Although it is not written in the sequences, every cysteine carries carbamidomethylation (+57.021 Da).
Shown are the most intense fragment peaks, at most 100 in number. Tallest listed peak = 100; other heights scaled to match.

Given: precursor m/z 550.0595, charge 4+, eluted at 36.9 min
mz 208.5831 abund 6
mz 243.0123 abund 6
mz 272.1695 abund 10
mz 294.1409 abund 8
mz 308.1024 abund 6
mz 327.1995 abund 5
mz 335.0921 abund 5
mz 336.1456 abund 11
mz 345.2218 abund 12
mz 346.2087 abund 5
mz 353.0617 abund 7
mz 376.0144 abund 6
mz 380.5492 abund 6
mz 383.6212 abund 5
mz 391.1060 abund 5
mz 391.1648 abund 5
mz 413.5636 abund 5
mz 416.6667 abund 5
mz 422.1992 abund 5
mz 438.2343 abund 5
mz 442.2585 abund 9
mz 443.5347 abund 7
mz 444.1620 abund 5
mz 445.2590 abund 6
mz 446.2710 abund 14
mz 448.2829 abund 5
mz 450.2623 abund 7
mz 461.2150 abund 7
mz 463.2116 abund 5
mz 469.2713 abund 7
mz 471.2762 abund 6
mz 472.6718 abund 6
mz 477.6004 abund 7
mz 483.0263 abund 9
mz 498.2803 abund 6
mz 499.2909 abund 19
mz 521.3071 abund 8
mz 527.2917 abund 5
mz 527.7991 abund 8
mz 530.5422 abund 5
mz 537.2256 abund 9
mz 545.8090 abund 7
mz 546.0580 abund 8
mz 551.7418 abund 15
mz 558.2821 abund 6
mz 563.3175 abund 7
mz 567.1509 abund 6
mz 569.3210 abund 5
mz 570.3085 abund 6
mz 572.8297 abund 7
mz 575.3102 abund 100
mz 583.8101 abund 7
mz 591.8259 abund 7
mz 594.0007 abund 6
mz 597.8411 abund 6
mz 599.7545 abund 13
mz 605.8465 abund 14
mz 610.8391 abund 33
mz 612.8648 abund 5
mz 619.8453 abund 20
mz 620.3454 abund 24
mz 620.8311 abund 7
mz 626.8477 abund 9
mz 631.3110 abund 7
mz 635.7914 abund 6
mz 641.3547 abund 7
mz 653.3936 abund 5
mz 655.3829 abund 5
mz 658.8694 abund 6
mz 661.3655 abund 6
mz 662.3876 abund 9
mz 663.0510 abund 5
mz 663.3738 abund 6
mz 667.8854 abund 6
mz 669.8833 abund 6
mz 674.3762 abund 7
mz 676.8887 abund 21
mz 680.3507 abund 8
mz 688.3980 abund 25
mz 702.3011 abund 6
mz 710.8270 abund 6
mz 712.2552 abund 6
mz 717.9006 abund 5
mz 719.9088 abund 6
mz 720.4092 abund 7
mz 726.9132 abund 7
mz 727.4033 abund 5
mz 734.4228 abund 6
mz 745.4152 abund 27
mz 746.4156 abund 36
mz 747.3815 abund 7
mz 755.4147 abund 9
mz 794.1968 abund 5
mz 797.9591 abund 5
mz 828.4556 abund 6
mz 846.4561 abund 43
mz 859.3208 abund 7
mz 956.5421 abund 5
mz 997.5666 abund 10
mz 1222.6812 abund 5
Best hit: KDRLGNTLVGPSLTGIETVAR 0.90
Mods: none | Elemental formula: C94H165N29O31 | Error: -6.2 ppm | Protein: Head-to-tail stopper (16, Q9B0A5) | Organism: Mycobacterium phage | Observed mass: 2196.209 Da | Order not fixed by the main ion series: K1-V9, P11-S12, V19-R21
Fragment annotation:
345.2218  y3
413.5636  b12+++
446.2710  y4
471.2762  y9-H2O++
499.2909  b9++
527.7991  b10++
545.8090  precursor-NH3++++
546.0580  precursor-NH3++++ M+1
558.2821  y5-NH3
563.3175  y11-H2O++
569.3210  int(PSLTGI)
575.3102  y5
591.8259  y12-H2O++
610.8391  b12-H2O++
619.8453  b12++
620.3454  b12++ M+1
641.3547  y13-H2O++
667.8854  b13-NH3++
688.3980  y6
717.9006  b14-H2O++
726.9132  b14++
727.4033  y7-H2O
745.4152  y7
746.4156  b15-H2O++
755.4147  b15++
828.4556  y8-H2O
846.4561  y8
997.5666  b9

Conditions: Biological source: Mycobacterium phage Bxb1. Recorded for this sample: material: purified phage particles; extract: SDS lysate, S-trap tryptic digest. Digestion: trypsin. Run on timsTOF Pro 2.